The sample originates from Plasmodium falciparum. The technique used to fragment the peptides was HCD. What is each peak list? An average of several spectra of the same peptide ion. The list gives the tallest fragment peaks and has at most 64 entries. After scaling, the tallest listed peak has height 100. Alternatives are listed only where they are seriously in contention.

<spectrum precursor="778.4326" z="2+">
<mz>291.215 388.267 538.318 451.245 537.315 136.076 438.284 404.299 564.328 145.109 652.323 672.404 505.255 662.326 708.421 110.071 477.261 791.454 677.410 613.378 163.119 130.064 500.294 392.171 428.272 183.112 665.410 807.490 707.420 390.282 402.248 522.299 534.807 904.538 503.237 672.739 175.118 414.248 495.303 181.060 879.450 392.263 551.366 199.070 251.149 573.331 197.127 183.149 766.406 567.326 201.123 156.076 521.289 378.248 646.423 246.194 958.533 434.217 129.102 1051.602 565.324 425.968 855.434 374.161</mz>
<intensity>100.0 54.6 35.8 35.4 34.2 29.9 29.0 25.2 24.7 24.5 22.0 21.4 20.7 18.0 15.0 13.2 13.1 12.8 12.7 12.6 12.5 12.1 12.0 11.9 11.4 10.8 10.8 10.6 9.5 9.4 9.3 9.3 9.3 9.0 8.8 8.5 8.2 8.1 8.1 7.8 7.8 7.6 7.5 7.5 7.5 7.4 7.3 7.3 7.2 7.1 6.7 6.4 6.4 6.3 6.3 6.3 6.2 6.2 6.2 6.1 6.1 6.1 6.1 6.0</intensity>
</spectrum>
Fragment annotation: 145.11: tag ion; 291.22: y1; 374.16: b2-H2O; 392.17: b2; 434.22: y2-NH3; 451.25: y2; 477.26: a3; 505.26: b3; 564.33: y3; 565.32: y3 isotope; 652.32: b4; 677.41: y4; 791.45: y5; 879.45: b6; 904.54: y6; 1051.60: y7
Candidates, best first:
- (itraq4)-SC(cam)IFLNLLC(cam)K(itraq4)	high
Modifications: an iTRAQ 4-plex tag on the N-terminus, carbamidomethylation on C2, carbamidomethylation on C9 and an iTRAQ 4-plex tag on K10; Elemental formula: C64[13C]6H118N16[15N]2O17S2; Calculated mass: 1554.8506 Da; Order not shown by the fragments: S1-C2